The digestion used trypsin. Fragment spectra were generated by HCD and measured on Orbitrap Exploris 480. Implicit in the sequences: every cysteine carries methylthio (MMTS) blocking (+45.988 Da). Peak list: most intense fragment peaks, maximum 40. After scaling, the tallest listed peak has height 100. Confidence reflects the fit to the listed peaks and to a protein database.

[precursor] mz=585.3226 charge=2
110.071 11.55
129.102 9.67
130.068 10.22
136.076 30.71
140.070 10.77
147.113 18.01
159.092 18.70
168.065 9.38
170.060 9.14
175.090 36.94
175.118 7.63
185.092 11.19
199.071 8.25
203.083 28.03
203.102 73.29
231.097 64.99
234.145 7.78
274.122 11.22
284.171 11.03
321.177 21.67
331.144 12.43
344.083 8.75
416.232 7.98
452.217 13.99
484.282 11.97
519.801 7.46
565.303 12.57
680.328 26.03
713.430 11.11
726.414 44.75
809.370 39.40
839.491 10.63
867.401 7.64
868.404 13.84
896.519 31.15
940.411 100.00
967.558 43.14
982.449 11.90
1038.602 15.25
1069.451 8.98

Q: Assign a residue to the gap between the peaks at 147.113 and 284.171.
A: The gap is 137.058, which matches histidine (H), residue mass 137.059.

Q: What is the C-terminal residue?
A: Lysine, written K.

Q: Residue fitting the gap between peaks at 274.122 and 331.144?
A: With a residue mass of 57.021, glycine (G) matches the gap of 57.022.

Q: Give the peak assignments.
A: 147.113 -> y1, 284.171 -> y2, 726.414 -> y6, 839.491 -> y7, 896.519 -> y8, 967.558 -> y9, 484.282 -> y9++, 1038.602 -> y10, 519.801 -> y10++, 203.083 -> b2, 274.122 -> b3, 331.144 -> b4, 129.102 -> y1-H2O, 175.090 -> a2, 110.071 -> H immonium

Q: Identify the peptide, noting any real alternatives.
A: MAAGISLELHK
Estimated confidence: secure

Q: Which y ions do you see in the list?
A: y1, y2, y6, y7, y8, y9 and y10.

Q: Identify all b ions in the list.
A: b2, b3 and b4.

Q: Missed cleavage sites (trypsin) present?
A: The peptide contains none.